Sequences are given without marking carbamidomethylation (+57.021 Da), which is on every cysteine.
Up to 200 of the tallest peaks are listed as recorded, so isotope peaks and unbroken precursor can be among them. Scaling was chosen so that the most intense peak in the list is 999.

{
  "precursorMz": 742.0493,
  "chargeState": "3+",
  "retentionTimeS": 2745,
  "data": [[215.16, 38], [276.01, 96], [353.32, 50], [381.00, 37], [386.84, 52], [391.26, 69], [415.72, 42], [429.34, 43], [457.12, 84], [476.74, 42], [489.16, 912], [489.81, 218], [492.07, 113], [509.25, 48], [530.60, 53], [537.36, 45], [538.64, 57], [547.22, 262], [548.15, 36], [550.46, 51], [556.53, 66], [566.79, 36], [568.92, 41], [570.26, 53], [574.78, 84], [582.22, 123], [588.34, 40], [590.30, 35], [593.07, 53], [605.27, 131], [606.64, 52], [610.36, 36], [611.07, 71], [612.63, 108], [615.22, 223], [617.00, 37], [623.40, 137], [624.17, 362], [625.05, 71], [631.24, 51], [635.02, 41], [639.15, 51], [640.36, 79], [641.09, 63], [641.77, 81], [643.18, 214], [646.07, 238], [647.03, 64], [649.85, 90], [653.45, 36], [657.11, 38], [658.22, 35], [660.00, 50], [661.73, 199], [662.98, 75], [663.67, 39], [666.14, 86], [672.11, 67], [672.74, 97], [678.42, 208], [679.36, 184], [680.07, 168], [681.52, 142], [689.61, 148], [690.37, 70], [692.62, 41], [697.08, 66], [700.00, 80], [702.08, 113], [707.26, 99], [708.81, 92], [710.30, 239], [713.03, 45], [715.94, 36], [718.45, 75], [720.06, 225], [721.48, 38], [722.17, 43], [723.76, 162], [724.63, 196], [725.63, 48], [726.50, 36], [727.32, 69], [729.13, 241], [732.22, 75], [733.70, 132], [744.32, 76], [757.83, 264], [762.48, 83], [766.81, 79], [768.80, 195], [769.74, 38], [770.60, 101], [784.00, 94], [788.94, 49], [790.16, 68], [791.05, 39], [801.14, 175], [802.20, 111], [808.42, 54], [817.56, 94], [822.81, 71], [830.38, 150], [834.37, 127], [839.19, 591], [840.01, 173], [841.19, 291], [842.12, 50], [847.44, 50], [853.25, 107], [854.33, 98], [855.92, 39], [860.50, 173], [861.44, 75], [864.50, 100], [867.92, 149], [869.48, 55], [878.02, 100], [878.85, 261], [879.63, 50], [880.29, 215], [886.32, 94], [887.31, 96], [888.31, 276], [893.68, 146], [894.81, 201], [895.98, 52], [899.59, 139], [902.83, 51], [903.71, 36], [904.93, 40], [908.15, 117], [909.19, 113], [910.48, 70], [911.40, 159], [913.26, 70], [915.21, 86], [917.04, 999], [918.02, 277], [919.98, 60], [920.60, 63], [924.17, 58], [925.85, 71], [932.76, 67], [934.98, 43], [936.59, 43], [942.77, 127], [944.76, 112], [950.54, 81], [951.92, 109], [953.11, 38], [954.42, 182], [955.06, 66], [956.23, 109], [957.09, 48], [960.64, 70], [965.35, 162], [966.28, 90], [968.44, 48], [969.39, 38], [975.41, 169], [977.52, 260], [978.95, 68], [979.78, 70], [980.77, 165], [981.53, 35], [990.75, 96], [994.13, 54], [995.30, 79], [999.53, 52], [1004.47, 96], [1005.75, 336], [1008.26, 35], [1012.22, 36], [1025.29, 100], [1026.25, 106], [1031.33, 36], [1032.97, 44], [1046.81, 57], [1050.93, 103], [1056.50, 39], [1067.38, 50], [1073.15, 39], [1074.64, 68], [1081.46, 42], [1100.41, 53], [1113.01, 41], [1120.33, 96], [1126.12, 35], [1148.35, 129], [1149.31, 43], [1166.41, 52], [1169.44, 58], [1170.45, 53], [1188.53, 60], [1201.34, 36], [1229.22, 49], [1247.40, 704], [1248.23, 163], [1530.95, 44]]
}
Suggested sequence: TLDEALKDFDVPGIYGVDTR
P(correct): 0.99
Runners-up: none found
PTMs: none
Molecular formula: C99H154N24O34
Matched intensity: 30%
Cleavages seen: 12 of 19
Source protein: Carbamoyl phosphate synthase small chain (carA, A0A2T5IN89)
Residues: 97-116
Species: Trichococcus patagoniensis
Order not shown by the fragments: T1-L2, D3-L6, K7-D8, F9-D10, G13-I14
Identified fragments:
917.04,b17^2+
489.16,y9^2+
1247.40,b11
839.19,b15^2+
624.17,b11^2+
1005.75,y18^2+
757.83,b14^2+
547.22,y5
977.52,y9
710.30,y6
615.22,b11-18^2+ or a6
880.29,y8
643.18,b6
1248.23,b11 M+1
867.92,b16^2+
1148.35,b10
1025.29,b19^2+
672.74,b12^2+
276.01,y2
886.32,b8
574.78,b10^2+
1149.31,b10 M+1
548.15,y5 M+1

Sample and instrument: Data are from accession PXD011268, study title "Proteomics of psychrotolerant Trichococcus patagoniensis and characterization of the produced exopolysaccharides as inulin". Species of origin: Trichococcus patagoniensis. Recorded for this sample: strain: DSM 18806T; material: cells; treatment: growth at 0 °C; extract: French press lysate, in-gel tryptic digest; fraction: gel slice c. Proteolytic enzyme: trypsin. MS2 spectra: CID, acquired on LTQ Orbitrap. Fragments were measured at unit resolution, so match them within 0.5 m/z.